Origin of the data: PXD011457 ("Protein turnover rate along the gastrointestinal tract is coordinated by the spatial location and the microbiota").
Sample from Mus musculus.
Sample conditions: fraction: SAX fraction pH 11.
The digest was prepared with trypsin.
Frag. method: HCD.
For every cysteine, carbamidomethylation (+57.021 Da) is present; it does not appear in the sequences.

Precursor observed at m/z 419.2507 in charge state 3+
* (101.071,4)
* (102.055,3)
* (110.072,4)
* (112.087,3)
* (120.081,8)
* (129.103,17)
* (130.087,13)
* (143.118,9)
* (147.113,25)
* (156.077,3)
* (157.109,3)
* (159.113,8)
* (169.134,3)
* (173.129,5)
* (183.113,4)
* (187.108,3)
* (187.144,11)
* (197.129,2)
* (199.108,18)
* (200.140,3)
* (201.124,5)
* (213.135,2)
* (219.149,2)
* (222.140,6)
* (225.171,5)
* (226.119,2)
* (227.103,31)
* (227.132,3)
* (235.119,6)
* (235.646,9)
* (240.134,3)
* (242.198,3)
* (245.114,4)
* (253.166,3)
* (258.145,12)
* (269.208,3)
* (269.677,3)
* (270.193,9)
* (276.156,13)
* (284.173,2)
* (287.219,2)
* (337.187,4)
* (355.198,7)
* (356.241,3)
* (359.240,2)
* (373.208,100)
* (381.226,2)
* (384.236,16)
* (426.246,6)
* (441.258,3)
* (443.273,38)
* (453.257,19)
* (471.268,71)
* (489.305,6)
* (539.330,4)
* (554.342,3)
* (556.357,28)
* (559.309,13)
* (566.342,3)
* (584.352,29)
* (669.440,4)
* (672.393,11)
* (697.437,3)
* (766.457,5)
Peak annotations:
y1	147.113
y2	276.156
y3	373.208
y3²⁺	187.108
y5	559.309
y6	672.393
b2	270.193
b3	384.236
b4	471.268
b5	584.352
b6	697.437
y1-H2O	129.103
y1-NH3	130.087
y2-H2O	258.145
y3-H2O	355.198
b2-NH3	253.166
b4-H2O	453.257
b4-H2O²⁺	227.132
b5-H2O	566.342
b7-H2O	766.457
a2	242.198
a3	356.241
a4	443.273
a5	556.357
a6	669.440
int VP-CO	169.134
int SL-CO	173.129
int SL-H2O	183.113
int VP	197.129
int PE-CO	199.108
int SL	201.124
int PE	227.103
imm. E	102.055
imm. R-NH3	112.087
Proposed peptide: RLNSLLSVPEK
Conf.: confident
Modifications: none
Chemical formula: C55H98N16O17
Theoretical neutral mass: 1254.7296 Da
Precursor error: +0.5 ppm
Bonds covered: 8 of 10
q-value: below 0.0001
Protein: C1GALT1-specific chaperone 1 (C1galt1c1, Q9JMG2)
Residues: 194-204
Organism: Mus musculus
Precursor neutral mass: 1254.730 Da